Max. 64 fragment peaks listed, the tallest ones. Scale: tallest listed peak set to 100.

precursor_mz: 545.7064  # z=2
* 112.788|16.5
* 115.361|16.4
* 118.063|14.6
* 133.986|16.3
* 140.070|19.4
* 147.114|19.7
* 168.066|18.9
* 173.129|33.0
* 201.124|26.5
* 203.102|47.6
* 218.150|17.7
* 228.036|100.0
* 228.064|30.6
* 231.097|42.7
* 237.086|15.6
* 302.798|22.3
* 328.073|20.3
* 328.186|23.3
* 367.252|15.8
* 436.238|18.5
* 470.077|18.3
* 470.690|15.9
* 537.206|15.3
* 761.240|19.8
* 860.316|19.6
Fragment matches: 147.114 -> y1 +K | 761.240 -> y6 | 860.316 -> y7 +V | 231.097 -> b2 +TE | 203.102 -> a2
Suggested sequence: TEVC[+45.9877]QTC[+45.9877]SK
Probability: 0.90
Could also be: none
Modified residues: methylthio (MMTS) blocking on C4 and methylthio (MMTS) blocking on C7
Theoretical neutral mass: 1089.3963 Da
Share of listed intensity explained: 24%
Backbone bonds with an ion: 3 of 8
Protein's organism: Homo sapiens
Precursor neutral mass: 1089.398 Da
Order taken from the database: T1-E2, C4-S8

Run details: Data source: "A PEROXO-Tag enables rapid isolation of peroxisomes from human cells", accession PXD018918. Origin (species): Homo sapiens. The sample: strain: HEK293T; material: whole-cell lysate; extract: none (whole-cell digest); pool: Control-PEROXO and HA-PEROXO cells combined, high pH fractionated. Proteolysis was carried out with trypsin. Mass spectrometer used: Q Exactive HF-X.